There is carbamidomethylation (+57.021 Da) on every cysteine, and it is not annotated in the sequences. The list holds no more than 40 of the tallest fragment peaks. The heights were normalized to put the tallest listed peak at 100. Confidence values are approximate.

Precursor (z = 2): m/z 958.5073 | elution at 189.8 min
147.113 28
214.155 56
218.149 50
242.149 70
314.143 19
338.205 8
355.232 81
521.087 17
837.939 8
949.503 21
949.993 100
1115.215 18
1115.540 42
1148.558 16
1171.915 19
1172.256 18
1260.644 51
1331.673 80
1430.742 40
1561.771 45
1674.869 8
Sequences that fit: {"QLLMVAGFDRYYQIAK": "fairly high, 90%"}
Chemical formula: C89H138N22O23S; Calculated mass: 1915.0026 Da; Error: -1.3 ppm; Bond coverage: 7 of 15; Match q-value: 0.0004; Protein: Aspartate--tRNA(Asp/Asn) ligase (aspS, Q88NJ4); Location: 202-217; Taxon: Pseudomonas putida
Peak labels: y1 147.113, y2 218.149, y10 1260.644, y11 1331.673, y12 1430.742, y13 1561.771, y14 1674.869, y14++ 837.939, b2 242.149, b3 355.232, b3-NH3 338.205, a2 214.155, parent-H2O++ 949.503, parent-NH3++ 949.993

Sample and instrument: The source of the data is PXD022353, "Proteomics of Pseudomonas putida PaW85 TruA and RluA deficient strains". Origin (species): Pseudomonas putida KT2440. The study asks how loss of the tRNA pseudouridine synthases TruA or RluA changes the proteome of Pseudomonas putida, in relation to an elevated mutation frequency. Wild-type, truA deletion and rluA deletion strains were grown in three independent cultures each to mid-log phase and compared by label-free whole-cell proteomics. Sample details: strain: PaW85 (KT2440 isogenic); material: whole cells; genotype: wild type; medium: M9 glucose + casamino acids; time: mid-log phase. The digestion used trypsin. The peptides were measured on LTQ Orbitrap XL.